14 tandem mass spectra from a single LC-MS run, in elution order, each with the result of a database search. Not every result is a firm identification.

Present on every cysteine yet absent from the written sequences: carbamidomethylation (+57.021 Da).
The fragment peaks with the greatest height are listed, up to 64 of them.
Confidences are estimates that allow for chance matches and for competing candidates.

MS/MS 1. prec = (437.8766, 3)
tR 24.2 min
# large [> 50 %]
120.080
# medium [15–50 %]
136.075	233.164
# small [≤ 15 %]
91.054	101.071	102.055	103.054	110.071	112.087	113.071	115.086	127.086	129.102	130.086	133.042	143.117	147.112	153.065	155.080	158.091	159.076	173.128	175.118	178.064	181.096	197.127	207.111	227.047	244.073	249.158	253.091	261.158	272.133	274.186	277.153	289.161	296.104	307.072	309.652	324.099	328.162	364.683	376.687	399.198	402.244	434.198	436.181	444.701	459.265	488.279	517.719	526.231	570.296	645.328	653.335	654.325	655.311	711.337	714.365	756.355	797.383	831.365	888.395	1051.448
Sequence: unknown

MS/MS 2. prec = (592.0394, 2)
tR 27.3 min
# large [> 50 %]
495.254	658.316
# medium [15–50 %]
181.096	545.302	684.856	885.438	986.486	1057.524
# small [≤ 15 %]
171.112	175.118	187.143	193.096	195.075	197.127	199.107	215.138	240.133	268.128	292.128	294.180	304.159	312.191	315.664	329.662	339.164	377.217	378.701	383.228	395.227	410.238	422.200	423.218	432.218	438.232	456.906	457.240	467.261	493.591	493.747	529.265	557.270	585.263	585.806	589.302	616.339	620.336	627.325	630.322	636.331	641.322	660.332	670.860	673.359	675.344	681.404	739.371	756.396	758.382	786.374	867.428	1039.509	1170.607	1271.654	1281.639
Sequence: unassigned

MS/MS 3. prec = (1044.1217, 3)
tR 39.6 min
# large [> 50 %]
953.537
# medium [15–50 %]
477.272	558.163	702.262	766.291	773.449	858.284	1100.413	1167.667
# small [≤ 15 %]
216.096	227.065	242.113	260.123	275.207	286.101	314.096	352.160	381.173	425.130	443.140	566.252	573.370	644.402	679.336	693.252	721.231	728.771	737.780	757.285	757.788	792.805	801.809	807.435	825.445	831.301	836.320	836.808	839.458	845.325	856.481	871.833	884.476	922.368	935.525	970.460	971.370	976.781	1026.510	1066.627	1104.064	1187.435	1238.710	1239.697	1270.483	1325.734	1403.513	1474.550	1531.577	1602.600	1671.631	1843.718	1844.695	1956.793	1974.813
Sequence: STATTDNFSASCCAGPQAPLQRCCGGVTR [40%]
Peak identities:
- 1403.51: b13
- 679.34: y12-NH3++
- 1474.55: b14
- 1531.58: b15
- 242.11: b3-H2O
- 260.12: b3

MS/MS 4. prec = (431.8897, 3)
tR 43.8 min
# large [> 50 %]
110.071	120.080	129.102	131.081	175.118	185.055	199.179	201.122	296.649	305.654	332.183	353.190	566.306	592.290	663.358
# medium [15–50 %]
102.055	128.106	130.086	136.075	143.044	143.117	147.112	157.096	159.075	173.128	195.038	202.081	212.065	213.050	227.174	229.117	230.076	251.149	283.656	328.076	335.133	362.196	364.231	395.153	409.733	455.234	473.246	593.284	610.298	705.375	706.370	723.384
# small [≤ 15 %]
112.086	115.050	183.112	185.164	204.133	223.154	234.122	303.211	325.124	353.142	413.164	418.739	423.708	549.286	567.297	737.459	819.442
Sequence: none found

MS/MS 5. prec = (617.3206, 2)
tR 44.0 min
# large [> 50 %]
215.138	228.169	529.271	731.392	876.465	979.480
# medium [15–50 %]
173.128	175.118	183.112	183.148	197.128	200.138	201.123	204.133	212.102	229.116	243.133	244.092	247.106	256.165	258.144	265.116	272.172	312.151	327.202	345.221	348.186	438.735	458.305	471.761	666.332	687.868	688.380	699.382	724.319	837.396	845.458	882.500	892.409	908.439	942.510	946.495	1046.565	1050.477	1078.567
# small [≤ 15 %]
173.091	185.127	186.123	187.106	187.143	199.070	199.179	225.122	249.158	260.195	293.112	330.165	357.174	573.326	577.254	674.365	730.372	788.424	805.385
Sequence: no confident match

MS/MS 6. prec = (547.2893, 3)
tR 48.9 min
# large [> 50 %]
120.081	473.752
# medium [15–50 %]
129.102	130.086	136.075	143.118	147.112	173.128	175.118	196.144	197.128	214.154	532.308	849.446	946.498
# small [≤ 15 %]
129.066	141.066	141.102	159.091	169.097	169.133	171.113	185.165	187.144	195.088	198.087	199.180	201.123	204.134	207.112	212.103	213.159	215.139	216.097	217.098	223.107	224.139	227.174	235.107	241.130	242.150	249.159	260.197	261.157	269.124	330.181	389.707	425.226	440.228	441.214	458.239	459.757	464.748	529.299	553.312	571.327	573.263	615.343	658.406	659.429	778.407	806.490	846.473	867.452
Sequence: unassigned

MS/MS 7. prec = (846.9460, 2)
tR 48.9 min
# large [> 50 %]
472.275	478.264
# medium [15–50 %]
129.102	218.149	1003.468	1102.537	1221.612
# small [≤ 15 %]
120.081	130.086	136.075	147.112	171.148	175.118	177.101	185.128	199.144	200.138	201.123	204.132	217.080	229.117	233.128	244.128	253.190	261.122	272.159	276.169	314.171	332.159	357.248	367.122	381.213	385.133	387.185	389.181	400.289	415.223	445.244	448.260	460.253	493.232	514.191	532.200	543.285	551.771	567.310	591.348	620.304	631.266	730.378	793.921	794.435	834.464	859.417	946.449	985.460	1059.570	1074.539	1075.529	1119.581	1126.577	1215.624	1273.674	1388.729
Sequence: none found

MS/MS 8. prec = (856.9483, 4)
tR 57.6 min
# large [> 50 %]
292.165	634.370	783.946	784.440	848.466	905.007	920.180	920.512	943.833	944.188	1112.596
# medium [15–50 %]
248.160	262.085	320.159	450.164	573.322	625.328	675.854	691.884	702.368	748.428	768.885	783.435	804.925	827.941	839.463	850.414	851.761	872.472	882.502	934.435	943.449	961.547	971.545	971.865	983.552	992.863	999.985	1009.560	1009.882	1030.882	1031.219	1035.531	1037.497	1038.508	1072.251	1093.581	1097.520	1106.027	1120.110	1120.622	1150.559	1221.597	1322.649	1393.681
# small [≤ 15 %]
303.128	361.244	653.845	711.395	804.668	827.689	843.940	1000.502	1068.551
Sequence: no confident match

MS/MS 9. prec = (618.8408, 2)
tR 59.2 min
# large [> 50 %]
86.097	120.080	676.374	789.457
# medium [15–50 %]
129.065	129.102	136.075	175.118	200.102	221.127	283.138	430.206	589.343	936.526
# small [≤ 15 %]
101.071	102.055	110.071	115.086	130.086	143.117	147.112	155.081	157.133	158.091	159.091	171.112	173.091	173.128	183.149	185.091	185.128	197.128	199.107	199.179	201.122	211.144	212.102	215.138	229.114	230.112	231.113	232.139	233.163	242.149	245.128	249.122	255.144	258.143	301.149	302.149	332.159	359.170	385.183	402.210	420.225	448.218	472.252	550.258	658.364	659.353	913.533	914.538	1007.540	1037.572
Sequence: not identified

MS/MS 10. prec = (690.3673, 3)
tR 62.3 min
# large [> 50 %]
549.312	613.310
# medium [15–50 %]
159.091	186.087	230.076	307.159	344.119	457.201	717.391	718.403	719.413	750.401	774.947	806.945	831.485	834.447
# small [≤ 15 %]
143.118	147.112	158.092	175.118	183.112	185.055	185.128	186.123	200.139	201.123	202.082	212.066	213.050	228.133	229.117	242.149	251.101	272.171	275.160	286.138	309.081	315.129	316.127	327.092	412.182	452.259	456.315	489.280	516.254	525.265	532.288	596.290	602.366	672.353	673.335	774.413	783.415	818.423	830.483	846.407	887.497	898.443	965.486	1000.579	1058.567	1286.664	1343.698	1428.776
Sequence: no confident match

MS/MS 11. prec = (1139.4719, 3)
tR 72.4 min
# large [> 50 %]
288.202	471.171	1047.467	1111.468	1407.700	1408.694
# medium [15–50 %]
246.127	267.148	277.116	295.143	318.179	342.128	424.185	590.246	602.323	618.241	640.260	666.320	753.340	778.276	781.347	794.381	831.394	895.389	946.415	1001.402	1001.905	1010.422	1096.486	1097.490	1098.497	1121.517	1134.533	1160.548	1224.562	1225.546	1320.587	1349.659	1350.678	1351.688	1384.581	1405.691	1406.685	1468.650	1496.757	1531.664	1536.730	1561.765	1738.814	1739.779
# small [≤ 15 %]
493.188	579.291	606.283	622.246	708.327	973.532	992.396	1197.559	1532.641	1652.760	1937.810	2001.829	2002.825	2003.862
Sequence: unknown

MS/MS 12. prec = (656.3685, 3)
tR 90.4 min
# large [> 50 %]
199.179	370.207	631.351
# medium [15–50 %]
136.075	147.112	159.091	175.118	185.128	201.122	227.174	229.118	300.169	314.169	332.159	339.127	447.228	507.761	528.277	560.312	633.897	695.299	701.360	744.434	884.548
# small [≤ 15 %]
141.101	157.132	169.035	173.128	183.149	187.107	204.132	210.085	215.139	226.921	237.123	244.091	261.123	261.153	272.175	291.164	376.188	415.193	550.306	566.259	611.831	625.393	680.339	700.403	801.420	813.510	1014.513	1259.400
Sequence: unknown

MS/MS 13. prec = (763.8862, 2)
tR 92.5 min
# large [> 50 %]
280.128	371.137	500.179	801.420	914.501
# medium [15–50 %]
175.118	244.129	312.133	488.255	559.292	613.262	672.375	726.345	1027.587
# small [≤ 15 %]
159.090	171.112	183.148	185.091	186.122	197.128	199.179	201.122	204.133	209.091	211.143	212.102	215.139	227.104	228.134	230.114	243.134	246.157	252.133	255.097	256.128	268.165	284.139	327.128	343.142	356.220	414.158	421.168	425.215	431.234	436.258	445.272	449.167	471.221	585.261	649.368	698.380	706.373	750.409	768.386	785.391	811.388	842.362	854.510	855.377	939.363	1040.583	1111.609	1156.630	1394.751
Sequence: GLDTPELELPAESR [40%]
Peak identities:
- 801.42: y7
- 914.50: y8
- 559.29: y5
- 175.12: y1
- 672.38: y6
- 356.22: internal-LEL
- 171.11: b2

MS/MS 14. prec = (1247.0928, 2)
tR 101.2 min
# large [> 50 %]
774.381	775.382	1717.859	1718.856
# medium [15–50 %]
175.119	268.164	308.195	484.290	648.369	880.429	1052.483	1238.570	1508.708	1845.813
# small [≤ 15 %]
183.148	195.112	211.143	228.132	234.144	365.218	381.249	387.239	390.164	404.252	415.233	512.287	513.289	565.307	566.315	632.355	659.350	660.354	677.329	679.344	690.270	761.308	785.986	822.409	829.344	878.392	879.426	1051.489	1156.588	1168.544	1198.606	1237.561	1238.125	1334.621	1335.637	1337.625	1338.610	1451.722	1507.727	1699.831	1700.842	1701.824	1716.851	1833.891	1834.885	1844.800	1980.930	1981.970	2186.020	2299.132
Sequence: unidentified

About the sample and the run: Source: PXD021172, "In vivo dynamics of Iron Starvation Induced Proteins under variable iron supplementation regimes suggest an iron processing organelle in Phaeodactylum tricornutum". Sample from Phaeodactylum tricornutum. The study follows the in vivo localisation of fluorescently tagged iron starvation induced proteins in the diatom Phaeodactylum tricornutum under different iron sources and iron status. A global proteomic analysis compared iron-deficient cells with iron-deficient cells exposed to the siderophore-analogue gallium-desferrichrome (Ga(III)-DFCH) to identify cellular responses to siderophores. Conditions of this sample: material: cells. Peptides were produced with trypsin as the protease. Instrument for these spectra: Q Exactive Plus.